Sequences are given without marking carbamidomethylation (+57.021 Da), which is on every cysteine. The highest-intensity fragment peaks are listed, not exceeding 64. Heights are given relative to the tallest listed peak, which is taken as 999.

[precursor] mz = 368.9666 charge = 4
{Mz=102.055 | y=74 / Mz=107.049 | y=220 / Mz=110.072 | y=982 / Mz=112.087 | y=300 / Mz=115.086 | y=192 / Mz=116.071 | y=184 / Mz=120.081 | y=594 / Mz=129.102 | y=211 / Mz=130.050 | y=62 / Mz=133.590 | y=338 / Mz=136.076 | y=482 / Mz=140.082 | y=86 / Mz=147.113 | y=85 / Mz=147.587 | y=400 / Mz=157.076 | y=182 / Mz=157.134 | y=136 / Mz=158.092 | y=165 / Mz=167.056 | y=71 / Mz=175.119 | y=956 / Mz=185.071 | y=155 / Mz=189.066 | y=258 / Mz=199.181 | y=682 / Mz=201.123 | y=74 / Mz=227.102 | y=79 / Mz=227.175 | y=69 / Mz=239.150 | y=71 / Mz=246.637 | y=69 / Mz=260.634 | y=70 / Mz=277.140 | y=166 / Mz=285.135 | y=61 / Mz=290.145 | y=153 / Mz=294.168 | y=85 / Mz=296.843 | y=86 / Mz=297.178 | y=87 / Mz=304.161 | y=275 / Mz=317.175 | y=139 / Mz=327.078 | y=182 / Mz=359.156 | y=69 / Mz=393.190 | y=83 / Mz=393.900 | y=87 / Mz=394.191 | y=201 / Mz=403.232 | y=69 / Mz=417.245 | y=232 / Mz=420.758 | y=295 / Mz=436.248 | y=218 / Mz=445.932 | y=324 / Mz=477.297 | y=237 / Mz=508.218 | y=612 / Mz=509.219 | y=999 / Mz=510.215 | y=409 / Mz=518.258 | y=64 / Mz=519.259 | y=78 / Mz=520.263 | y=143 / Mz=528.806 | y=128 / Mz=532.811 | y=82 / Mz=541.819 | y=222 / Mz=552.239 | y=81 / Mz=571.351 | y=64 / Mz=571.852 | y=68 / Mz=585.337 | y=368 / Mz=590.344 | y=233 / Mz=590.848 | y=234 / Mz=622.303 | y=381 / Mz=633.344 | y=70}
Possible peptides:
  HRPELVRPALER | confident
Elemental formula: C64H109N23O17 | Monoisotopic mass: 1471.8372 Da | Backbone bonds with an ion: 9 of 11 | Residues the ladder does not order: V6-R7, P8-A9
Ion assignments: 102.055 (E immonium) | 110.072 (H immonium) | 112.087 (R-NH3 immonium) | 147.587 (b2^2+) | 158.092 (y1-NH3) | 175.119 (y1) | 227.102 (int. PE) | 260.634 (b4^2+) | 277.140 (b2-NH3) | 294.168 (b2) | 296.843 (b7^3+) | 297.178 (b7^3+ M+1) | 304.161 (y2) | 317.175 (b5^2+) | 393.900 (y10^3+) | 417.245 (y3) | 420.758 (y7^2+) | 436.248 (b7-NH3^2+) | 445.932 (y11^3+) | 477.297 (y8^2+) | 520.263 (b4) | 528.806 (b9^2+) | 532.811 (y9-H2O^2+) | 541.819 (y9^2+) | 585.337 (y5) | 590.344 (y10^2+) | 590.848 (y10^2+ M+1) | 633.344 (b5)

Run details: Species sampled: Homo sapiens. Method used for fragmentation: HCD.